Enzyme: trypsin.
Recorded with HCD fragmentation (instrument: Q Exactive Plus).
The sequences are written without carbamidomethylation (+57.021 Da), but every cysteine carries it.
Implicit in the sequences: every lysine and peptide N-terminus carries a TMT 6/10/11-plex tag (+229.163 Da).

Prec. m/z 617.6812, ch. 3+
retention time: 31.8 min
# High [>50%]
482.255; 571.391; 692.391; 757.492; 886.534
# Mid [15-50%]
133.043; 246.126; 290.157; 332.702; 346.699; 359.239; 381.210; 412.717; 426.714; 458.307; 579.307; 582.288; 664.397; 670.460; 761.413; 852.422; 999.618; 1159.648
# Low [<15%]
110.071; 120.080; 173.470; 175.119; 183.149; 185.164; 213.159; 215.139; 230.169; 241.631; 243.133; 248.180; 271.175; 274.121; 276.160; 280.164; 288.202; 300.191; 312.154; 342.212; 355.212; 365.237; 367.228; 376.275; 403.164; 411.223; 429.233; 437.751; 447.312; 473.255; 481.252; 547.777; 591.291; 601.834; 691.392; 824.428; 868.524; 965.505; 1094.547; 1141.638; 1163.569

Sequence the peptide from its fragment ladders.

For precursor m/z 617.6812 and charge 3+: neutral mass 1850.022 Da.

y ladder (C-terminus first), start = water + proton (19.018):
y1 175.119: +156.101 = R
y2 288.202: +113.083 = L/I
y3 359.239: +71.037 = A
y4 458.307: +99.068 = V
y5 571.391: +113.084 = L/I
y6 670.460: +99.069 = V
y7 757.492: +87.032 = S
y8 886.534: +129.042 = E
y9 999.618: +113.084 = L/I
y10 1159.648: +160.030 = C(+57.02)
From the last y ion to the whole peptide (MH+): 691.38 = an unassigned stretch

From a start of one proton (1.007), the b ions read from the N-terminal end:
b1 367.228: +366.221 = H with the terminal +229.16
b2 482.255: +115.027 = D
b3 579.307: +97.052 = P
b4 692.391: +113.084 = L/I
b5 852.422: +160.031 = C(+57.02)
b6 965.505: +113.083 = L/I
b7 1094.547: +129.042 = E

We match the spectrum to HDPLCIESVLVAIR, calculated mass 1850.029 Da. Caveat: nothing in these steps tells L from I.

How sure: 99%
Interpreted peaks: 886.53 [y8] | 757.49 [y7] | 482.26 [b2] | 692.39 [b4] | 571.39 [y5] | 999.62 [y9] | 426.71 [b5 2+] | 852.42 [b5] | 290.16 [b3 2+] | 1159.65 [y10] | 579.31 [b3] | 458.31 [y4] | 133.04 [imm. C(cam)] | 670.46 [y6] | 346.70 [b4 2+] | 582.29 [b8-H2O 2+] | 664.40 [a4] | 359.24 [y3] | 246.13 [LC-CO internal] | 175.12 [y1] | 868.52 [y8-H2O] | 367.23 [b1] | 241.63 [b2 2+] | 547.78 [b7 2+] | 824.43 [a5] | 230.17 [tag ion] | 965.51 [b6] | 274.12 [LC internal] | 110.07 [imm. H] | 1163.57 [b8-H2O] | 288.20 [y2] | 271.18 [y2-NH3] | 243.13 [IE internal] | 342.21 [y3-NH3] | 591.29 [b8 2+] | 1141.64 [y10-H2O] | 1094.55 [b7] | 403.16 [CIE internal] | 185.16 [VL-CO internal] | 429.23 [IESV internal] | 300.19 [SVL internal] | 215.14 [IE-CO internal] | 213.16 [VL internal]